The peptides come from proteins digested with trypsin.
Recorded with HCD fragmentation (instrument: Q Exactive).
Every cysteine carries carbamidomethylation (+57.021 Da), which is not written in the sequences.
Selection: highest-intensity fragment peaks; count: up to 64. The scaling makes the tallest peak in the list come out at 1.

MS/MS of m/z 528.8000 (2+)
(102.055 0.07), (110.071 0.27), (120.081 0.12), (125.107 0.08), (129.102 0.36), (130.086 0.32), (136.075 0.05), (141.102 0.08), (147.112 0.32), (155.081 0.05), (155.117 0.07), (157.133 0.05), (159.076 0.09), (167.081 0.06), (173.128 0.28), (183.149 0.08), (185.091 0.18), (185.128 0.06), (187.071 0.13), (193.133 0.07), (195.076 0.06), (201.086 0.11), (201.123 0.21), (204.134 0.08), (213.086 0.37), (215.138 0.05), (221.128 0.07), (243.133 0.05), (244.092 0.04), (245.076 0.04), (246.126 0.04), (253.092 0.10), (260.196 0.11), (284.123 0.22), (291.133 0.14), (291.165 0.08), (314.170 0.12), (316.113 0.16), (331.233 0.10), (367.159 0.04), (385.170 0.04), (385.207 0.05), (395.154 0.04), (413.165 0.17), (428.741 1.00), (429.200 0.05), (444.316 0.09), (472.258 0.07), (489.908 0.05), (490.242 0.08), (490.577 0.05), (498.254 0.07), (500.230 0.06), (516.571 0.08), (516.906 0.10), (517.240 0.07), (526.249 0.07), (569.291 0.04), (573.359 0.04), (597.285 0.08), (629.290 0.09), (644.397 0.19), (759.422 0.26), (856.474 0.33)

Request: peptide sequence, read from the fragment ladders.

For precursor m/z 528.8000 and charge 2+: neutral mass 1055.585 Da.

Here is the y series, read from the C-terminus and starting from water plus a proton (19.018):
y1 147.112: +128.094 = K
y2 260.196: +113.084 = L/I
y3 331.233: +71.037 = A
y4 444.316: +113.083 = L/I
y5 573.359: +129.043 = E
y6 644.397: +71.038 = A
y7 759.422: +115.025 = D
y8 856.474: +97.052 = P
Intact peptide (MH+) less the final y ion: 200.12 = a gap consistent with L/I + S, or T + V

What the steps support is <200.12>PDAELALK; they leave the rest open. L is written for L/I.

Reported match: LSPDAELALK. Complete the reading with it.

- LS: calculated 200.116, observed 200.12
Calculated mass 1055.586 Da; observed 1055.585 Da.

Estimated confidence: very high
Identified fragments:
immonium E 102.055
y1-18 129.102
y1-17 130.086
y1 147.112
internal LA-28 157.133
internal DA-28 159.076
internal SP-18 167.081
a2 173.128
internal SP 185.091
internal LA 185.128
internal DA 187.071
internal AE 201.086
b2 201.123
internal PD 213.086
internal EL-28 215.138
internal EL 243.133
y2 260.196
internal PDA 284.123
internal AEL 314.170
internal DAE 316.113
y3 331.233
internal AELA 385.207
internal PDAE 413.165
y8^2 428.741
internal DAEL 429.200
y4 444.316
y9^2 472.258
internal PDAEL 526.249
y5 573.359
internal PDAELA 597.285
y6 644.397
y7 759.422
y8 856.474